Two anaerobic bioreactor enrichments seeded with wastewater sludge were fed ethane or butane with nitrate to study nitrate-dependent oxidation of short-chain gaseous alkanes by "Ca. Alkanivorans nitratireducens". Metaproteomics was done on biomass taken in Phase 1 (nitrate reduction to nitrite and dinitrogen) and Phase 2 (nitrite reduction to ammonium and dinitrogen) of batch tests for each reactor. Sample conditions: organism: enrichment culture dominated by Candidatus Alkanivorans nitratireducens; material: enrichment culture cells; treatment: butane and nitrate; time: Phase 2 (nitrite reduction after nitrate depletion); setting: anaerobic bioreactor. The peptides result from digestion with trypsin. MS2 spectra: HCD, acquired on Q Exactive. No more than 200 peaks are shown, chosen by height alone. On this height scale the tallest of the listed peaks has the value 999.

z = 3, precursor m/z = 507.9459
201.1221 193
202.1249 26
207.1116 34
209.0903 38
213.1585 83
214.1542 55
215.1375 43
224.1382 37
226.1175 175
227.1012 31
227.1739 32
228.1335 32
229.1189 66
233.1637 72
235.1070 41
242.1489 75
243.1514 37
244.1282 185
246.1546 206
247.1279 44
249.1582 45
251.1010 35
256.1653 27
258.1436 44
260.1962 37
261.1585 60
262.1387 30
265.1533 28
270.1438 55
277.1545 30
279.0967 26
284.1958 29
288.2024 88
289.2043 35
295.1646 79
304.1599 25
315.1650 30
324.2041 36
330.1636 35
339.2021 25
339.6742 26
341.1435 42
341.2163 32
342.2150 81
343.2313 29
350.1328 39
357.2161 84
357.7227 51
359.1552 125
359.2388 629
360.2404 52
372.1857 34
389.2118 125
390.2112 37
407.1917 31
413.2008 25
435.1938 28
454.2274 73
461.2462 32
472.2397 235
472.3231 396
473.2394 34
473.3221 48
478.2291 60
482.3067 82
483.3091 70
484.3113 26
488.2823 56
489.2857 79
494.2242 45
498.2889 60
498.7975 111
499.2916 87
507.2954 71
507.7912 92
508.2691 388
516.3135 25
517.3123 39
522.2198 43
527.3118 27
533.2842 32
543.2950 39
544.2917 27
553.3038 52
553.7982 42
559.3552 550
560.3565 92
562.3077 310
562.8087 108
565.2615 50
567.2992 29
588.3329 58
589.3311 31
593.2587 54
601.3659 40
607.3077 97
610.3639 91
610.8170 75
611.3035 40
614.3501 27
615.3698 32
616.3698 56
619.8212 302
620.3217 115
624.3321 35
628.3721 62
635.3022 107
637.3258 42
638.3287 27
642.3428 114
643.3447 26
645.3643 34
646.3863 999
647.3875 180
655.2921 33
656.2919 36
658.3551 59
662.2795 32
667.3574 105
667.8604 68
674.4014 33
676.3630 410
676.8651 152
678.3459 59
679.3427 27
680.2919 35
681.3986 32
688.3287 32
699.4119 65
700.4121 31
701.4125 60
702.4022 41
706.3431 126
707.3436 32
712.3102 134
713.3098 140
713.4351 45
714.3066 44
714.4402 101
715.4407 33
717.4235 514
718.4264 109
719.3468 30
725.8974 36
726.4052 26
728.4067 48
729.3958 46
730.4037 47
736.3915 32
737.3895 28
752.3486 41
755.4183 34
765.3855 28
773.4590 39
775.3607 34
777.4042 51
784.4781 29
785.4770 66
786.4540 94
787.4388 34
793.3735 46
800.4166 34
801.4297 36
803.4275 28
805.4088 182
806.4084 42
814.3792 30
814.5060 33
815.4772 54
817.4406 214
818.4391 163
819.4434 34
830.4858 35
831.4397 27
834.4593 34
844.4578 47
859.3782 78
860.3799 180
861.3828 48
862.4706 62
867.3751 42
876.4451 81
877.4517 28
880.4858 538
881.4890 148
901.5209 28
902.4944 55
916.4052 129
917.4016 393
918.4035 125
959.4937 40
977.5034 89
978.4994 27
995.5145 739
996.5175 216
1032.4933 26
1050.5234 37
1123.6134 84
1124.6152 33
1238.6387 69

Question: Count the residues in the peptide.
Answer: 14 residues in total.

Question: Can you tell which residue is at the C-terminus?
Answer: Arginine, i.e. R.

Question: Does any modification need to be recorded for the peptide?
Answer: The answer is no.

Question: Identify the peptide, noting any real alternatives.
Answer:
1) AVIDKDYASSLLAR: 0.99

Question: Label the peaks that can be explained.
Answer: 646.3863 -> y6 | 995.5145 -> y9 | 359.2388 -> y3 | 559.3552 -> y5 | 880.4858 -> y8 | 717.4235 -> y7 | 676.3630 -> y12++ | 472.3231 -> y4 | 562.3077 -> y10++ | 619.8212 -> y11++ | 472.2397 -> internal IDKD | 996.5175 -> y9 M+1 | 246.1546 -> y2 | 201.1221 -> internal SL | 244.1282 -> internal DK | 805.4088 -> b7 | 647.3875 -> y6 M+1 | 676.8651 -> y12++ M+1 | 881.4890 -> y8 M+1 | 359.1552 -> internal DKD | 620.3217 -> y11++ M+1 | 642.3428 -> b6 | 718.4264 -> y7 M+1 | 562.8087 -> y10++ M+1 | 667.3574 -> y12-H2O++ | 560.3565 -> y5 M+1 | 977.5034 -> y9-H2O | 1123.6134 -> y10 | 213.1585 -> internal VI | 342.2150 -> y3-NH3 | 876.4451 -> b8 | 610.8170 -> y11-H2O++ | 1238.6387 -> y11 | 667.8604 -> y12-H2O++ M+1 | 229.1189 -> internal ID | 699.4119 -> y7-H2O | 862.4706 -> y8-H2O | 628.3721 -> y6-H2O | 478.2291 -> internal KDYA | 360.2404 -> y3 M+1 | 553.3038 -> y10-H2O++ | 473.3221 -> y4 M+1 | 522.2198 -> internal DKDY | 806.4084 -> b7 M+1 | 553.7982 -> y10-NH3++ | 235.1070 -> internal YA | 611.3035 -> y11-NH3++ | 350.1328 -> internal DYA | 725.8974 -> y13++ | 624.3321 -> b6-H2O | 251.1010 -> internal DY-CO | 473.2394 -> internal IDKD M+1 | 207.1116 -> internal YA-CO | 1124.6152 -> y10 M+1 | 227.1739 -> internal LL | 700.4121 -> y7-H2O M+1 | 407.1917 -> internal KDY | 284.1958 -> b3 | 877.4517 -> b8 M+1 | 978.4994 -> y9-H2O M+1 | 614.3501 -> a6 | 726.4052 -> y13++ M+1 | 202.1249 -> internal SL M+1 | 1032.4933 -> b10-H2O | 643.3447 -> b6 M+1 | 279.0967 -> internal DY

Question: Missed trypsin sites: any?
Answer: Uncut after K5; total 1.